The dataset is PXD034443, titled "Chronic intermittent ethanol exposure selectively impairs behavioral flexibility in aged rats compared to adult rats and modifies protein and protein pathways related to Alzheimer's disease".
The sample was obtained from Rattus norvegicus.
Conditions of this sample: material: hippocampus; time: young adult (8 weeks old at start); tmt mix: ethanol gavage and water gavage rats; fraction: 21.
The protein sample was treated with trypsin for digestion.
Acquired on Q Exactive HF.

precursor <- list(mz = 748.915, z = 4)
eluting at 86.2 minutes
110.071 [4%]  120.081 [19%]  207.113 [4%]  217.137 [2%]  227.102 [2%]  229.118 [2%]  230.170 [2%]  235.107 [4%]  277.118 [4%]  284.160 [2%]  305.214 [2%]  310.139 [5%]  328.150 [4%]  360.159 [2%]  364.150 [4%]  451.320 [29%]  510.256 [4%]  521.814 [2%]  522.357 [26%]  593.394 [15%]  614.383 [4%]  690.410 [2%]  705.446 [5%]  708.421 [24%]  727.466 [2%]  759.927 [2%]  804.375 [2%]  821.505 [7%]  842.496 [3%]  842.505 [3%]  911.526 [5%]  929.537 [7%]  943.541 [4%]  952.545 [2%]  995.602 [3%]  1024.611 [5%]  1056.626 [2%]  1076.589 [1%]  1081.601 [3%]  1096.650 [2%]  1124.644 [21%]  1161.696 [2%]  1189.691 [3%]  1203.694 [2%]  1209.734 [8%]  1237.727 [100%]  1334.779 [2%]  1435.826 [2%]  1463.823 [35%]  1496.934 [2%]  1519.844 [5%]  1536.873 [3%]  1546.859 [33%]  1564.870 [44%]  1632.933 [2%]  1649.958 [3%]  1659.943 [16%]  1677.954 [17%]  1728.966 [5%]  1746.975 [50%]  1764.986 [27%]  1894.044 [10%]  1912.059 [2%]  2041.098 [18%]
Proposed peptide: (tmtpro)-K(tmtpro)EEEIPETISFEMLDAAK(tmtpro) - 99%
Modifications: a TMTpro tag on the N-terminus, a TMTpro tag on K1 and a TMTpro tag on K18 | Formula: C115[13C]21H221N23[15N]6O42S | Theoretical neutral mass: 2991.6296 Da | Neutral mass: 2991.631 Da | Order not shown by the fragments: K1-E3
Labelled peaks: 451.32 = y1+, 522.36 = y2+, 593.39 = y3+, 708.42 = y4+, 821.51 = y5+, 952.55 = y6+, 995.60 = b3+, 1124.64 = b4+, 1237.73 = b5+, 1334.78 = b6+, 1463.82 = b7+, 1564.87 = b8+, 1677.95 = b9+, 1764.99 = b10+, 1912.06 = b11+, 2041.10 = b12+, 690.41 = y4-H2O+, 1546.86 = b8-H2O+, 1659.94 = b9-H2O+, 1746.98 = b10-H2O+, 1894.04 = b11-H2O+, 1096.65 = a4+, 1209.73 = a5+, 1435.83 = a7+, 1536.87 = a8+, 1649.96 = a9+, 207.11 = int. SF-CO, 227.10 = int. PE, 229.12 = int. LD, 235.11 = int. SF, 277.12 = int. FE, 310.14 = int. PET-H2O, 328.15 = int. PET, 360.16 = int. MLD, 364.15 = int. SFE, 120.08 = immonium F, 305.21 = intact tag
Probable second peptide in the scan: (tmtpro)-STLVHSLFLTDLYK(tmtpro) (3+, m/z 749.11): 614.38 = y2+, 705.45 = b4+, 727.47 = y3+, 842.50 = y4+, 842.51 = b5+, 929.54 = b6+, 943.54 = y5+, 1056.63 = y6+, 1189.69 = b8+, 1203.69 = y7+